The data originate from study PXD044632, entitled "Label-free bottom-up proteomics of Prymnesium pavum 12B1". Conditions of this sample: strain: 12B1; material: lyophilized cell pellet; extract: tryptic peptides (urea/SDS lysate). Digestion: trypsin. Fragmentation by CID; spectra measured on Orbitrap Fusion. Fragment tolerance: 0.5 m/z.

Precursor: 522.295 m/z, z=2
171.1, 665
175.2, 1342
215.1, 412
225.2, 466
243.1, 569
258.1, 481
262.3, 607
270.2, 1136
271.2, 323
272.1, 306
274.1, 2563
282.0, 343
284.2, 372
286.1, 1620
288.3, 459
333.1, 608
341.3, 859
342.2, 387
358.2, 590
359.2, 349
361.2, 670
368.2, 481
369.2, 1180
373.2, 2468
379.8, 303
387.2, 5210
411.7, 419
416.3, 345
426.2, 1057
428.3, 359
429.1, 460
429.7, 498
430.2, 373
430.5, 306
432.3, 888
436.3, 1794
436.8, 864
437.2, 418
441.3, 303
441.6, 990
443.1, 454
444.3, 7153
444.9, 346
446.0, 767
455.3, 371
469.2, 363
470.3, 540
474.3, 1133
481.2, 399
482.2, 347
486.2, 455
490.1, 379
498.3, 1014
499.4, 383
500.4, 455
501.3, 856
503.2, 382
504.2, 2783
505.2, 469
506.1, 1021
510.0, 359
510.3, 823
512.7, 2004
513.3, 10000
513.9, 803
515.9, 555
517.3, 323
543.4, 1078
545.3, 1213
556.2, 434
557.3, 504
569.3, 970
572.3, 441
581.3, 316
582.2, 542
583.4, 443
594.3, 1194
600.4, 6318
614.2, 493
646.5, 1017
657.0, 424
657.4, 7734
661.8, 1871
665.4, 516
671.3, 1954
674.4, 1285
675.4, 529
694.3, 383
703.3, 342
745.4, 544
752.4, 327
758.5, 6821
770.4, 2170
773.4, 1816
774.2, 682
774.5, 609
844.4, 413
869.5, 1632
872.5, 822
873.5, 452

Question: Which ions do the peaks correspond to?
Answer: y1+ 175.2, y2+ 274.1, y3+ 373.2, y4+ 444.3, y5+ 543.4, y6+ 600.4, y7+ 657.4, y8+ 758.5, y9++ 436.3, b3+ 286.1, b4+ 387.2, b6+ 501.3, b8+ 671.3, b9+ 770.4, b10+ 869.5, b4-H2O+ 369.2, b5-H2O+ 426.2, b9-H2O+ 752.4, a3+ 258.1, p-H2O++ 513.3

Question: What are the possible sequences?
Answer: GDITGGVAVVR
Reliability: near certain, 99%

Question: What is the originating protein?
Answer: Glycolipid transfer protein domain-containing protein (AB1Y20_009221, A0AB34K0U5), residues 55 to 65.

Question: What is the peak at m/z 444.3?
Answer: At m/z 444.3 the ion is y4+, which denotes the last 4 residues (AVVR), charge 1+.

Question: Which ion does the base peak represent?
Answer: The annotation at m/z 513.3 is p-H2O++, which stands for the whole peptide after loss of water.